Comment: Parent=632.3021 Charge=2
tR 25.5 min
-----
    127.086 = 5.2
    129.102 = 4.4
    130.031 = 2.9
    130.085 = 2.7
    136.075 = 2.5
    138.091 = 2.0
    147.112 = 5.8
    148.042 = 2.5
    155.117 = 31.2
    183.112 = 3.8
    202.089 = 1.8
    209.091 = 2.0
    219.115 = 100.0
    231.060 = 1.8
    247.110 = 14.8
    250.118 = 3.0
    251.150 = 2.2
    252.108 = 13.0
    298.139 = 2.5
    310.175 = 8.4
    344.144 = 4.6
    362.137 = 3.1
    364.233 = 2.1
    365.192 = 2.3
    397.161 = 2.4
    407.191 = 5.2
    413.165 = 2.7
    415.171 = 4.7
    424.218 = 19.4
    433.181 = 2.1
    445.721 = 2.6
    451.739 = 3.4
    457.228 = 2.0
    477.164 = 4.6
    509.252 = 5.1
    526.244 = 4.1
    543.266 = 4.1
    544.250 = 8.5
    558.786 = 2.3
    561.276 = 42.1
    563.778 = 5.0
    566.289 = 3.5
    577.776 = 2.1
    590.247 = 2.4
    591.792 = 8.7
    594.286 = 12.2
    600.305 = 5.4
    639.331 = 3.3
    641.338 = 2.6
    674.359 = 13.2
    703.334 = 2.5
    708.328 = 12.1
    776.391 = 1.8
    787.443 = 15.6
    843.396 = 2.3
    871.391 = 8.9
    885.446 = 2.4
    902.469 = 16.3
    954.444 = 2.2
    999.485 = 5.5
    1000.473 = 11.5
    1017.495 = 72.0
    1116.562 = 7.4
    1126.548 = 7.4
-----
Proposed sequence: M(+15.99)VN(+0.98)DLIHNYK
How sure: 0.99
Molecular formula: C55H86N14O18S
Calculated monoisotopic mass: 1262.5965 Da
Precursor mass error: -5.4 ppm
Intensity explained: 77%
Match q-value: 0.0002
Source protein: DNA-directed RNA polymerase subunit beta (rpoB, A5FIJ3)
Location: 993-1002
Species: Flavobacterium johnsoniae
Stretches of unproven order: none
Fragment annotation:
-----
    127.086 = 5.2 = ?
    129.102 = 4.4 = y1-H2O
    130.031 = 2.9 = ?
    130.085 = 2.7 = y1-NH3
    136.075 = 2.5 = Y immonium
    138.091 = 2.0 = ?
    147.112 = 5.8 = y1
    148.042 = 2.5 = ?
    155.117 = 31.2 = ?
    183.112 = 3.8 = b2-CH4SO
    202.089 = 1.8 = ?
    209.091 = 2.0 = ?
    219.115 = 100.0 = a2
    231.060 = 1.8 = int. N(+0.98)D
    247.110 = 14.8 = b2
    250.118 = 3.0 = ?
    251.150 = 2.2 = int. IH
    252.108 = 13.0 = int. HN
    298.139 = 2.5 = b3-CH4SO
    310.175 = 8.4 = y2
    344.144 = 4.6 = int. N(+0.98)DL
    362.137 = 3.1 = b3
    364.233 = 2.1 = int. LIH
    365.192 = 2.3 = int. IHN
    397.161 = 2.4 = ?
    407.191 = 5.2 = y3-NH3
    413.165 = 2.7 = b4-CH4SO
    415.171 = 4.7 = int. HNY
    424.218 = 19.4 = y3
    433.181 = 2.1 = ?
    445.721 = 2.6 = ?
    451.739 = 3.4 = y7++
    457.228 = 2.0 = int. N(+0.98)DLI
    477.164 = 4.6 = b4
    509.252 = 5.1 = y8++
    526.244 = 4.1 = ?
    543.266 = 4.1 = y4-H2O
    544.250 = 8.5 = y4-NH3
    558.786 = 2.3 = y9++
    561.276 = 42.1 = y4
    563.778 = 5.0 = ?
    566.289 = 3.5 = ?
    577.776 = 2.1 = ?
    590.247 = 2.4 = b5
    591.792 = 8.7 = ?
    594.286 = 12.2 = ?
    600.305 = 5.4 = precursor-CH4SO++
    639.331 = 3.3 = b6-CH4SO
    641.338 = 2.6 = ?
    674.359 = 13.2 = y5
    703.334 = 2.5 = b6
    708.328 = 12.1 = ?
    776.391 = 1.8 = b7-CH4SO
    787.443 = 15.6 = y6
    843.396 = 2.3 = ?
    871.391 = 8.9 = ?
    885.446 = 2.4 = y7-NH3
    902.469 = 16.3 = y7
    954.444 = 2.2 = ?
    999.485 = 5.5 = y8-H2O
    1000.473 = 11.5 = y8-NH3
    1017.495 = 72.0 = y8
    1116.562 = 7.4 = y9
    1126.548 = 7.4 = ?
-----

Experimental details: Sample origin: Flavobacterium johnsoniae UW101. Sample conditions: strain: UW101; material: soluble fraction; extract: SDS-PAGE gel bands, trypsin digest. Peptides were produced with trypsin as the protease. Acquisition instrument: Orbitrap Fusion Lumos.